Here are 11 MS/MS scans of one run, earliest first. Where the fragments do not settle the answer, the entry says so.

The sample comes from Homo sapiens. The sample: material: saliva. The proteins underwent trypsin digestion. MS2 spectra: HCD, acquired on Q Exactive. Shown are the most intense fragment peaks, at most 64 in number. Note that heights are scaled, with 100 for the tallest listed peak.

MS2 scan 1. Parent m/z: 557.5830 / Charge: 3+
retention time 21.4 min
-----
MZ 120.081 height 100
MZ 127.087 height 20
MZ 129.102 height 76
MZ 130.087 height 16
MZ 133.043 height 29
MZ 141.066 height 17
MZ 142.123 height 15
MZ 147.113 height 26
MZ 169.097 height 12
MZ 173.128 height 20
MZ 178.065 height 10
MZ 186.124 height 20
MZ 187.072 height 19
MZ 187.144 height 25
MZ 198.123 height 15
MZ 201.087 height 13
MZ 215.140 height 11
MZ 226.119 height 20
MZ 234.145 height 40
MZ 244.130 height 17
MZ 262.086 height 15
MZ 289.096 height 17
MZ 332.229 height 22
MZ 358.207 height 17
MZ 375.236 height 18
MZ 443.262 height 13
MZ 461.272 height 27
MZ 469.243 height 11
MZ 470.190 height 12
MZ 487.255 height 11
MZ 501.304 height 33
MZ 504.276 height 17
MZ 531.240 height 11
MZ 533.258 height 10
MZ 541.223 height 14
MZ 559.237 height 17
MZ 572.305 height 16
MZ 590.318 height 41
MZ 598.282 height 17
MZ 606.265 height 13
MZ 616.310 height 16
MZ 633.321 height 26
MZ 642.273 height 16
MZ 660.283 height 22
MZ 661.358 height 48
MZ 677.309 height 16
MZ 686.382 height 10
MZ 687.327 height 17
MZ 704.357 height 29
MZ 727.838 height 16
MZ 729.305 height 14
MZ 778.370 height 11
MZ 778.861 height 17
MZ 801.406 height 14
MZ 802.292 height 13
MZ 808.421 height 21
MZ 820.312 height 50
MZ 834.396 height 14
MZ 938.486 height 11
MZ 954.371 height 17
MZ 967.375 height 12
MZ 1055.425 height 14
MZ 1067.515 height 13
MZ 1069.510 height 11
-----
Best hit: ADDKETC[+57.0215]FAEEGK[+43.0058]K (prob. 90%)
Error: +1.1 ppm | Explained intensity: 44% | Bonds covered: 9 of 13
Assignments:
* 120.08 = imm F
* 129.10 = y1-H2O+
* 820.31 = b7+
* 704.36 = y6+
* 133.04 = imm C(cam)
* 147.11 = y1+
* 633.32 = y5+
* 660.28 = b6+
* 187.07 = b2+
* 375.24 = y3+
* 687.33 = y6-NH3+
* 244.13 = y4-NH3++
* 559.24 = b5+
* 504.28 = y4+
* 358.21 = y3-NH3+
* 642.27 = b6-H2O+
* 130.09 = y1-NH3+
* 834.40 = y7-NH3+
* 541.22 = b5-H2O+
* 967.38 = b8+
* 487.26 = y4-NH3+
* 531.24 = a5+

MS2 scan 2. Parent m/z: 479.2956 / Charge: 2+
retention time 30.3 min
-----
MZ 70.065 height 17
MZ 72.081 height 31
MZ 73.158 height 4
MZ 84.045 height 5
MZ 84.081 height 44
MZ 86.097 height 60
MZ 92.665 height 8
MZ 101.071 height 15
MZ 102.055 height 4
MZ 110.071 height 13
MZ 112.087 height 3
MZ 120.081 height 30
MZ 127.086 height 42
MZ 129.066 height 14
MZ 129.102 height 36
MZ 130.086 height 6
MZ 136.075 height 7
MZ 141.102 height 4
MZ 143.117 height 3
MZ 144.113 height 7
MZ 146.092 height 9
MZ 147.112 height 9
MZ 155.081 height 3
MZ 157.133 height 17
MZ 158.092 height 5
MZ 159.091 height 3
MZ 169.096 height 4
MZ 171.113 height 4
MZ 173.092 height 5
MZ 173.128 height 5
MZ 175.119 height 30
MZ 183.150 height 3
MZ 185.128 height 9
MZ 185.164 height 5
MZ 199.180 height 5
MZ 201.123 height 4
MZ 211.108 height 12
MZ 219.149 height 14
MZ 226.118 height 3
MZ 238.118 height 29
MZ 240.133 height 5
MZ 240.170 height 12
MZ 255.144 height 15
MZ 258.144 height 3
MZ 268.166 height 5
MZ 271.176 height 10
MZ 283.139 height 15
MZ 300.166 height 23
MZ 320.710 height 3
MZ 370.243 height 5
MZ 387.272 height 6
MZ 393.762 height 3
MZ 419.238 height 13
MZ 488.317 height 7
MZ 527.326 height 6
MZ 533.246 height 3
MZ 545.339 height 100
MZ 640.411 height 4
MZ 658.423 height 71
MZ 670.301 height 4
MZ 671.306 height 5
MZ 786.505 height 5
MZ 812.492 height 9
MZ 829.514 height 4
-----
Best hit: GAK[+43.0058]IKELR (prob. 90%)
Error: -0.1 ppm | Explained intensity: 49% | Bonds covered: 5 of 7
Assignments:
* 545.34 = y4+
* 658.42 = y5+
* 86.10 = imm L/I
* 84.08 = imm K-NH3
* 175.12 = y1+
* 300.17 = b3+
* 101.07 = a2+
* 283.14 = b3-NH3+
* 129.07 = b2+
* 271.18 = b5++
* 812.49 = y6-NH3+
* 527.33 = y4-H2O+
* 240.13 = internal-KE-H2O
* 158.09 = y1-NH3+
* 84.05 = imm E-H2O
* 640.41 = y5-H2O+
* 102.06 = imm E
* 320.71 = y5-H2O++
* 258.14 = internal-KE
* 112.09 = imm R-NH3

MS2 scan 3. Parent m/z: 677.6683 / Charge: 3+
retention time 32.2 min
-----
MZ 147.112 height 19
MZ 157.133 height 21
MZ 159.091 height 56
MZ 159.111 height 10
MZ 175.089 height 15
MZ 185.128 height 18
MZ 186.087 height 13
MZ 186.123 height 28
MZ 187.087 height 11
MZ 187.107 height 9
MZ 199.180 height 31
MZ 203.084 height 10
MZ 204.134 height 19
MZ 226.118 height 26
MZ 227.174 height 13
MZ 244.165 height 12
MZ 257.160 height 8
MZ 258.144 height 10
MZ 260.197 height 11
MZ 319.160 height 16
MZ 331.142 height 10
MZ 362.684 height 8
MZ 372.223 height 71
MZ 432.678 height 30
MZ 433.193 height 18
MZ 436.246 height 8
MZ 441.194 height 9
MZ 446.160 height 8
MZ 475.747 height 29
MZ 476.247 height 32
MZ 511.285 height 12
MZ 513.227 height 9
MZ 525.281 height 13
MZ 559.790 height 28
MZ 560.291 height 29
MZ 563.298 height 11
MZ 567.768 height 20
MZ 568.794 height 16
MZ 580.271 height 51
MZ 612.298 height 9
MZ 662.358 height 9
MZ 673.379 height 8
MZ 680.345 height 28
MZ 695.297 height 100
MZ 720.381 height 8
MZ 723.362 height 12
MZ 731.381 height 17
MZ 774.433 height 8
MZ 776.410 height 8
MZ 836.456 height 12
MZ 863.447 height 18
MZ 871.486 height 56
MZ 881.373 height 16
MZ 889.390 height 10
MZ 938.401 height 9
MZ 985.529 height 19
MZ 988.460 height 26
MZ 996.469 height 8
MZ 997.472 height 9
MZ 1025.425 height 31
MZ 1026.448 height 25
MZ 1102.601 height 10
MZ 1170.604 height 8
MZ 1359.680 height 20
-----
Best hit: ILDSNEPC[+57.0215]GGQK[+57.0215]GFVPQK (prob. 35%); anything else (prob. 65%)
Assignments:
* 372.22 = y3+
* 1025.43 = b10-H2O+
* 199.18 = a2+
* 680.35 = y12++
* 1359.68 = y12+
* 147.11 = y1+
* 227.17 = b2+
* 258.14 = y2-NH3+
* 1102.60 = y10+
* 257.16 = y2-H2O+

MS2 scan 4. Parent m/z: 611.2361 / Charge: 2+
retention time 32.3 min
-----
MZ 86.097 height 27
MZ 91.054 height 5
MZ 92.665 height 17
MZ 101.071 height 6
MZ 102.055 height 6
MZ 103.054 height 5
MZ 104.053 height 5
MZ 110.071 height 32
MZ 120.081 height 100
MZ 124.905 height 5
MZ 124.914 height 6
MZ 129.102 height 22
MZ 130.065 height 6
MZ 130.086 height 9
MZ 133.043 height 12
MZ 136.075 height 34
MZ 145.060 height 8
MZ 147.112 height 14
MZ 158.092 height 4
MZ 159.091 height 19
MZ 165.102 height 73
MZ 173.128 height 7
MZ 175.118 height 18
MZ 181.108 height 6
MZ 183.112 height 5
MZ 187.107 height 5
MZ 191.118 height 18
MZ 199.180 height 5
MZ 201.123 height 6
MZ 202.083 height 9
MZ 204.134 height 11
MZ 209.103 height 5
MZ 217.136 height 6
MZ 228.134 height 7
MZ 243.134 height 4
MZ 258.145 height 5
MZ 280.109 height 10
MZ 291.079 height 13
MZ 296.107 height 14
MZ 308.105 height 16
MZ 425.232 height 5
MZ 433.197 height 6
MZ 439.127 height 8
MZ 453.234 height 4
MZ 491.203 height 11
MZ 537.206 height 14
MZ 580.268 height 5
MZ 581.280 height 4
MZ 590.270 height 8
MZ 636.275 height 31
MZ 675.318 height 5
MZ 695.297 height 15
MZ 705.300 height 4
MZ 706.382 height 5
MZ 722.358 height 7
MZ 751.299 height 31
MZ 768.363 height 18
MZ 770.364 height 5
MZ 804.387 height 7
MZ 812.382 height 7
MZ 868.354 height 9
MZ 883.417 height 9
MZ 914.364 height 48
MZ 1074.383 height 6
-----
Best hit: FC[+57.0215]YDVSS[+27.9949]C[+57.0215]R (prob. 45%); FC[+57.0215]YDVS[+27.9949]SC[+57.0215]R (prob. 45%)
Too few site-determining ions to place the modification firmly.
Assignments (best match):
* 120.08 = imm F
* 914.36 = y7+
* 136.08 = imm Y
* 636.28 = y5+
* 751.30 = y6+
* 175.12 = y1+
* 308.11 = b2+
* 537.21 = y4+
* 133.04 = imm C(cam)
* 280.11 = a2+
* 439.13 = internal-C[+57.0215]YD
* 1074.38 = y8+
* 158.09 = y1-NH3+

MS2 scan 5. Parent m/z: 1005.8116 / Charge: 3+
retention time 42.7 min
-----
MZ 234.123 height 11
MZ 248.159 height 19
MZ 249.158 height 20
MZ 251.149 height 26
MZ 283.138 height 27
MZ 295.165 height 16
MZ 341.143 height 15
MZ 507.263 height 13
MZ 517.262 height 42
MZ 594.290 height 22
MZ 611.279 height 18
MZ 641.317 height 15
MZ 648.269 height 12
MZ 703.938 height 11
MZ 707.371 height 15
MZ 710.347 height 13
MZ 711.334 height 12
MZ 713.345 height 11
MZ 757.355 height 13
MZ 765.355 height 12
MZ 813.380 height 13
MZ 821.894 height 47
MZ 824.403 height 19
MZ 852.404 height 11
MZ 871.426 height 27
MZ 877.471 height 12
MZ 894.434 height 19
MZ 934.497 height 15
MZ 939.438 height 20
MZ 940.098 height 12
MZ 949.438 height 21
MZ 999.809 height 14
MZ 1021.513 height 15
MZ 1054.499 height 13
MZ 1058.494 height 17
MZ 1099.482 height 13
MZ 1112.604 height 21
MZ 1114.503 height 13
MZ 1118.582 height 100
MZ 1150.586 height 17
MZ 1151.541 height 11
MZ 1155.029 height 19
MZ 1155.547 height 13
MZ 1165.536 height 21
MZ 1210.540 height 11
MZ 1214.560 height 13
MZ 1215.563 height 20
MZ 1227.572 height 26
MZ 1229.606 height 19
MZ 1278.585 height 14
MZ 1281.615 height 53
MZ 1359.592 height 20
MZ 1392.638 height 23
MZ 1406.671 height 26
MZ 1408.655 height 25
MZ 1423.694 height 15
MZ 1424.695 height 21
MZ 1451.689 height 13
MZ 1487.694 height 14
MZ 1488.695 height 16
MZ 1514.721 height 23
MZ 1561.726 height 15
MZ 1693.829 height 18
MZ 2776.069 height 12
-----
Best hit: VVVC[+57.0215]QEHSC[+57.0215]KPGQ[+0.9840]VC[+57.0215]QPSGGILSC[+57.0215]VTK (prob. 45%); VVVC[+57.0215]QEHSC[+57.0215]KPGQVC[+57.0215]QPSGGILSC[+57.0215]VTK selected as M+1 (prob. 40%); anything else (prob. 15%)
Either deamidation, or the instrument picked a heavier isotope.
Assignments (best match):
* 1118.58 = y11+
* 1406.67 = y13+
* 1227.57 = b10+
* 594.29 = y5+
* 949.44 = b16++
* 939.44 = b8+
* 1359.59 = y24++
* 1215.56 = y22++
* 824.40 = a7+
* 1229.61 = y12-NH3+
* 1155.03 = b21++
* 248.16 = y2+
* 1488.70 = y14-NH3+
* 934.50 = y9+
* 707.37 = y6+
* 999.81 = parent-H2O+++
* 507.26 = y4+
* 1099.48 = b9+
* 877.47 = y8+
* 852.40 = b7+
* 1210.54 = b10-NH3+

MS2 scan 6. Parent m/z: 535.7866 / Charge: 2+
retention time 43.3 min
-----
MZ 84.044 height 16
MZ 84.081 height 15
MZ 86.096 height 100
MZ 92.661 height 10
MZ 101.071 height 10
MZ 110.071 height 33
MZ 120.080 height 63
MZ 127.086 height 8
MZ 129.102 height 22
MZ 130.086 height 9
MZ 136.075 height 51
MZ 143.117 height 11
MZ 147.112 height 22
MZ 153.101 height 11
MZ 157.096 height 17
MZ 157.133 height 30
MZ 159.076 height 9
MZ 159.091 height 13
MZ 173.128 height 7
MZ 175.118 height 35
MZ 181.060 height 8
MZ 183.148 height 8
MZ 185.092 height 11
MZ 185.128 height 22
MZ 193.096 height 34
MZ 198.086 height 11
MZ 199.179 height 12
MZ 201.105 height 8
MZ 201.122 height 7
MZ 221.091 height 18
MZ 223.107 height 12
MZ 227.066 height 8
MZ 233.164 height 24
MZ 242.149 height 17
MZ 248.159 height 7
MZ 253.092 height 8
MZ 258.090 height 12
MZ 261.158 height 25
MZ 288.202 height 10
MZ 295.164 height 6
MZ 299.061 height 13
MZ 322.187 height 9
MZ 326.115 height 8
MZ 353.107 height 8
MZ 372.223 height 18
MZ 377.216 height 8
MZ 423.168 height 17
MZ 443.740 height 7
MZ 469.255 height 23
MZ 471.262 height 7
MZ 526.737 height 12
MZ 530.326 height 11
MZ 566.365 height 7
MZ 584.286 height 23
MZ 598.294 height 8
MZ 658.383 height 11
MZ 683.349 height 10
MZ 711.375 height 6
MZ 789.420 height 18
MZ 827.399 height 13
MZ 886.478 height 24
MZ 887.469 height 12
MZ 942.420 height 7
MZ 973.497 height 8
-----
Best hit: PSPMQLELR (prob. 99%)
Error: -0.3 ppm | Explained intensity: 26% | Bonds covered: 7 of 8
Assignments:
* 86.10 = imm L/I
* 175.12 = y1+
* 886.48 = y7+
* 789.42 = y6+
* 157.10 = a2+
* 84.04 = imm E-H2O
* 530.33 = y4+
* 658.38 = y5+
* 185.09 = b2+
* 101.07 = imm Q
* 288.20 = y2+
* 973.50 = y8+
* 443.74 = y7++

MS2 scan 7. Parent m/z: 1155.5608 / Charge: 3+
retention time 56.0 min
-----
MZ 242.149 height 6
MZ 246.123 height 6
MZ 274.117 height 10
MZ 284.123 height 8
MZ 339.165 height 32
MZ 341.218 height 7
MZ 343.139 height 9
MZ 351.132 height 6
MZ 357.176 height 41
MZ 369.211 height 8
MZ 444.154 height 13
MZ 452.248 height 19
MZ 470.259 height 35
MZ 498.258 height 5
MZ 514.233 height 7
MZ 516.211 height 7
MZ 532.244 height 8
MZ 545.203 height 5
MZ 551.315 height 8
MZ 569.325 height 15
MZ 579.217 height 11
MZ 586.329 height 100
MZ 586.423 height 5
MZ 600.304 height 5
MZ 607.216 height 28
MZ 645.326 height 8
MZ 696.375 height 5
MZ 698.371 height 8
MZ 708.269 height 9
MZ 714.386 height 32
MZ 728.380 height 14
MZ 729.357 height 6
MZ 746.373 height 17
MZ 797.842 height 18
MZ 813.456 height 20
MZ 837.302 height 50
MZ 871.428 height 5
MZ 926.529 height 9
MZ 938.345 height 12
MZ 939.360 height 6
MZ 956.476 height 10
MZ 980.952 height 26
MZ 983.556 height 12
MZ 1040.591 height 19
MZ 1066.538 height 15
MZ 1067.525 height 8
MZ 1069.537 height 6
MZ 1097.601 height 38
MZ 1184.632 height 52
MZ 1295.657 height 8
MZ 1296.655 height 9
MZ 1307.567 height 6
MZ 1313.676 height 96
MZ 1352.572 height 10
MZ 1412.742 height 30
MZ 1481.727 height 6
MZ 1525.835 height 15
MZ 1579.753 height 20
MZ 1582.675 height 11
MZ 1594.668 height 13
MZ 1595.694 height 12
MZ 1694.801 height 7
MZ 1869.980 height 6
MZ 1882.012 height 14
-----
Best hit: NKC[+57.0215]YTAVVPLVYGGETKMVETALTPDAC[+57.0215]YPD selected as M+2 (prob. 35%); anything else (prob. 65%)
Assignments:
* 1313.68 = b24++
* 837.30 = y7+
* 607.22 = y5-H2O+
* 938.35 = y8+
* 1582.68 = y14+
* 1352.57 = y12+

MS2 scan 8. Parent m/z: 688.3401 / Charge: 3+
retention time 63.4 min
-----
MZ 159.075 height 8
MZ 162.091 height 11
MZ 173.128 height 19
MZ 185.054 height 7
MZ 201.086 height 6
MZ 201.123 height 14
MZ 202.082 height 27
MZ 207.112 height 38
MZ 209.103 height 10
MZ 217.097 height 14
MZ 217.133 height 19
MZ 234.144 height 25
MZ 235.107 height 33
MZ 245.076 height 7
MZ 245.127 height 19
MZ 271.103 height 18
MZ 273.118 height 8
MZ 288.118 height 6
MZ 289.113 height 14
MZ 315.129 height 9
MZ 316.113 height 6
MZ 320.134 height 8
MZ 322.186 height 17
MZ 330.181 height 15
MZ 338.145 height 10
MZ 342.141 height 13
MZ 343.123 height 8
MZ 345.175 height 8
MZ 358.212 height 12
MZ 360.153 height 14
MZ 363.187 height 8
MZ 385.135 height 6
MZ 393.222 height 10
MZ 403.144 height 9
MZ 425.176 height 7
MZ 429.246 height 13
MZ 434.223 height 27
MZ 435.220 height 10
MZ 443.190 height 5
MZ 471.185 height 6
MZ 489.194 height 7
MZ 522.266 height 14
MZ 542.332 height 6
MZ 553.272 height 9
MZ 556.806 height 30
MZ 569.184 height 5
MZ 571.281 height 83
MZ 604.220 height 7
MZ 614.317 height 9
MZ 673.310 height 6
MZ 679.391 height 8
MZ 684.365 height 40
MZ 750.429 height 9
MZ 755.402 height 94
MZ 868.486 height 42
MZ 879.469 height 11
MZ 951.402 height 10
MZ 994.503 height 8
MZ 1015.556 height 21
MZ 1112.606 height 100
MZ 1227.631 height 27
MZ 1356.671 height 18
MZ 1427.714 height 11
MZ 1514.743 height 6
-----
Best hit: FSISNSAEDPFIAIHAESK (prob. 99%)
Error: -1.1 ppm | Explained intensity: 89% | Bonds covered: 15 of 18
Assignments:
* 1112.61 = y10+
* 755.40 = y7+
* 571.28 = y5+
* 868.49 = y8+
* 684.37 = y6+
* 207.11 = a2+
* 235.11 = b2+
* 556.81 = y10++
* 1227.63 = y11+
* 434.22 = y4+
* 202.08 = internal-SN
* 234.14 = y2+
* 1015.56 = y9+
* 217.13 = internal-PF-CO
* 245.13 = internal-PF
* 173.13 = internal-SI-CO
* 271.10 = internal-SNS-H2O
* 1356.67 = y12+
* 322.19 = internal-AIH
* 330.18 = b3-H2O+
* 289.11 = internal-SNS
* 217.10 = b2-H2O+
* 201.12 = internal-SI
* 360.15 = internal-DPF
* 429.25 = internal-PFIA
* 358.21 = internal-PFI
* 1427.71 = y13+
* 338.15 = internal-HAE
* 209.10 = y4-NH3++
* 393.22 = internal-AIHA
* 951.40 = b9+
* 435.22 = b4+
* 614.32 = y11++
* 403.14 = internal-SAED
* 553.27 = y5-H2O+
* 159.08 = internal-SA
* 320.13 = internal-HAE-H2O
* 679.39 = internal-PFIAIH
* 273.12 = internal-NSA
* 345.18 = y3-H2O+
* 363.19 = y3+
* 489.19 = internal-EDPF
* 245.08 = internal-ED
* 425.18 = internal-HAES
* 201.09 = internal-AE
* 542.33 = internal-PFIAI
* 288.12 = internal-SAE
* 316.11 = internal-AED
* 1514.74 = y14+

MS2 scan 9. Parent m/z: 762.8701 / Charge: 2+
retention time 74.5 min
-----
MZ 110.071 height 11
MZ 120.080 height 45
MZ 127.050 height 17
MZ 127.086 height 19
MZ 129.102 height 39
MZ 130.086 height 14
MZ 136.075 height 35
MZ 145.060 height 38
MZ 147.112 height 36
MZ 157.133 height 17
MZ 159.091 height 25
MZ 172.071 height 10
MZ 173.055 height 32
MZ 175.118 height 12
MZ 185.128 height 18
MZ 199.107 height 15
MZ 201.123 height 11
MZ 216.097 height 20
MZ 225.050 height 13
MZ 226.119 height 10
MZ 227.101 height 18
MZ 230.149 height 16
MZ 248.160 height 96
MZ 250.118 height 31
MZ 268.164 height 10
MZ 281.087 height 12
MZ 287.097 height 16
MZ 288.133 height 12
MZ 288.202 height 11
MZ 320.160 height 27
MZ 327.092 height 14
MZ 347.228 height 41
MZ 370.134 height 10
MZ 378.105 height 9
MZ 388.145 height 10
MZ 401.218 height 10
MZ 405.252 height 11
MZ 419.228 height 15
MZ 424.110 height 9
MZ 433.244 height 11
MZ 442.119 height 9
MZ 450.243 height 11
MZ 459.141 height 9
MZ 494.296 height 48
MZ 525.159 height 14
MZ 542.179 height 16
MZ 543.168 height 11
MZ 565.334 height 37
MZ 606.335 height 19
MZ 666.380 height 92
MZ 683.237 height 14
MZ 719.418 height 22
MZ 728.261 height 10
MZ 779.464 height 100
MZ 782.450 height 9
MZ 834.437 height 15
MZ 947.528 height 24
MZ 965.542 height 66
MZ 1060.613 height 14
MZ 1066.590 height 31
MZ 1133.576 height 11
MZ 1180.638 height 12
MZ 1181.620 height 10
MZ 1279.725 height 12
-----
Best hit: DGN[+0.9840]GNTWLTAFVTK (prob. 60%); DGNGN[+0.9840]TWLTAFVTK (prob. 35%)
Too few site-determining ions to place the modification firmly.
Assignments (best match):
* 779.46 = y7+
* 248.16 = y2+
* 666.38 = y6+
* 965.54 = y8+
* 494.30 = y4+
* 120.08 = imm F
* 347.23 = y3+
* 129.10 = y1-H2O+
* 145.06 = a2+
* 565.33 = y5+
* 147.11 = y1+
* 173.06 = b2+
* 1066.59 = y9+
* 320.16 = internal-TAF
* 159.09 = imm W
* 947.53 = y8-H2O+
* 216.10 = internal-NT
* 287.10 = internal-N[+0.9840]GN
* 542.18 = b6-H2O+
* 230.15 = y2-H2O+
* 419.23 = internal-TAFV
* 130.09 = y1-NH3+
* 327.09 = b4-H2O+
* 288.13 = internal-TW
* 1180.64 = y10+
* 543.17 = b6-NH3+
* 433.24 = internal-LTAF
* 201.12 = internal-VT
* 401.22 = internal-TWL
* 728.26 = b7-H2O+
* 172.07 = internal-GN
* 388.15 = internal-N[+0.9840]GNT
* 459.14 = b5+
* 442.12 = b5-NH3+

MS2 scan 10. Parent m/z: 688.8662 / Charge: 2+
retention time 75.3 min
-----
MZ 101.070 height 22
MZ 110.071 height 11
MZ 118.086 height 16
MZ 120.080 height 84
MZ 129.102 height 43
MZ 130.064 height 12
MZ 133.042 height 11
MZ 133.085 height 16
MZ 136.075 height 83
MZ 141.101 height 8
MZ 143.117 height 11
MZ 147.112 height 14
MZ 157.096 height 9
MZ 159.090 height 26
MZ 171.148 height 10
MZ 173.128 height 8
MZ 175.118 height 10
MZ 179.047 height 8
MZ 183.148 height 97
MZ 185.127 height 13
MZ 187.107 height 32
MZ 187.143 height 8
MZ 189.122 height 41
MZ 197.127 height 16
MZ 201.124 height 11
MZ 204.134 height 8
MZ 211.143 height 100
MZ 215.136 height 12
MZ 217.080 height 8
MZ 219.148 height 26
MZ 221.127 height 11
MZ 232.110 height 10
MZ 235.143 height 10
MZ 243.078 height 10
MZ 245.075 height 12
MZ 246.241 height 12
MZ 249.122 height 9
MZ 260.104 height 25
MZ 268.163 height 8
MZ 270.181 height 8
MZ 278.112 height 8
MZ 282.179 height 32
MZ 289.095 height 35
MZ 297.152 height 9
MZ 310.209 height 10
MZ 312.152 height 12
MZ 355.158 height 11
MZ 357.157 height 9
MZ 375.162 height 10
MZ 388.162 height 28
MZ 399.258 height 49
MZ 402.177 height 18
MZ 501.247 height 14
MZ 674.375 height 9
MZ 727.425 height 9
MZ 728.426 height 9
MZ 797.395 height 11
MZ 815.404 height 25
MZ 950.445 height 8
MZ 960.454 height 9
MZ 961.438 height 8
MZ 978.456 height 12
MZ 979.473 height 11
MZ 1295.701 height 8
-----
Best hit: VC[+57.0215]QLSLGGYPLAV (prob. 99%)
Error: +0.6 ppm | Explained intensity: 35% | Bonds covered: 7 of 12
Assignments:
* 136.08 = imm Y
* 399.26 = y4+
* 189.12 = y2+
* 282.18 = internal-PLA
* 388.16 = b3+
* 815.40 = b8+
* 260.10 = b2+
* 101.07 = imm Q
* 402.18 = internal-C[+57.0215]QL
* 118.09 = y1+
* 501.25 = b4+
* 978.46 = b9+
* 133.04 = imm C(cam)
* 797.40 = b8-H2O+
* 375.16 = internal-GGYP
* 232.11 = a2+
* 960.45 = b9-H2O+
* 961.44 = b9-NH3+
* 278.11 = internal-GGY

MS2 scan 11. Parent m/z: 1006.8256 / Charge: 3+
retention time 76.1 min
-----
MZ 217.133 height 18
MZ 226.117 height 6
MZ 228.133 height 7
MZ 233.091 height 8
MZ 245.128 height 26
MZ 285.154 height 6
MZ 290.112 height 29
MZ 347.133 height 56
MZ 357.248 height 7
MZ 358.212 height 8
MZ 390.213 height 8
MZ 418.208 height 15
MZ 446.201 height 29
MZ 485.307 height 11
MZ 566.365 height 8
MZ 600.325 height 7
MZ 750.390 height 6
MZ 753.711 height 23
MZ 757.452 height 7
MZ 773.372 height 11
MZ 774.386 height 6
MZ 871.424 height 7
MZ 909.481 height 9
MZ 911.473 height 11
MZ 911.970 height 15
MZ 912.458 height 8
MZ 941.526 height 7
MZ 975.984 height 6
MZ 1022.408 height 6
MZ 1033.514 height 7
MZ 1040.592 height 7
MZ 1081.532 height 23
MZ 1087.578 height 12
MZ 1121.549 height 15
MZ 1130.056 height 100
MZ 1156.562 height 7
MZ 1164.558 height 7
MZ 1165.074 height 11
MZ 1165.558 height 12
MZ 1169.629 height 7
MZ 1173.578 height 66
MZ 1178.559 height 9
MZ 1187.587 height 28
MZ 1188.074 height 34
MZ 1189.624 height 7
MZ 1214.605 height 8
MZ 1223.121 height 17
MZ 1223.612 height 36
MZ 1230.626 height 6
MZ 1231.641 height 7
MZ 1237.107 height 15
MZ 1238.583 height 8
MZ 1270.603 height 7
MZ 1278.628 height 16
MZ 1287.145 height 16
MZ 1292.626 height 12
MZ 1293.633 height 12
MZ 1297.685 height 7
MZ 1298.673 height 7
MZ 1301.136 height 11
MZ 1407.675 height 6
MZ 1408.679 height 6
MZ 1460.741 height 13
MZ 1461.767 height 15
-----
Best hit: [+27.9949]-GFGGVQVSPPNENVAIHNPFRPWWER (prob. 35%); anything else (prob. 65%)
Assignments:
* 1130.06 = y18++
* 1173.58 = y8+
* 347.13 = b4+
* 1223.61 = y20++ 13C
* 290.11 = b3+
* 446.20 = b5+
* 245.13 = internal-PF
* 1081.53 = y17++
* 217.13 = internal-PF-CO
* 1223.12 = y20++
* 1287.15 = y21++
* 1278.63 = y21-NH3++
* 418.21 = a5+
* 1121.55 = y18-NH3++
* 911.97 = y14++ 13C
* 1165.07 = y19-NH3++
* 773.37 = y5+
* 911.47 = y14++
* 233.09 = b2+
* 1214.61 = y20-NH3++
* 228.13 = internal-VQ
* 1164.56 = y19-H2O++
* 1156.56 = y8-NH3+
* 1270.60 = y9-NH3+
* 975.98 = y15++
* 285.15 = internal-GVQ
* 1408.68 = y10-NH3+ 13C
* 1407.68 = y10-NH3+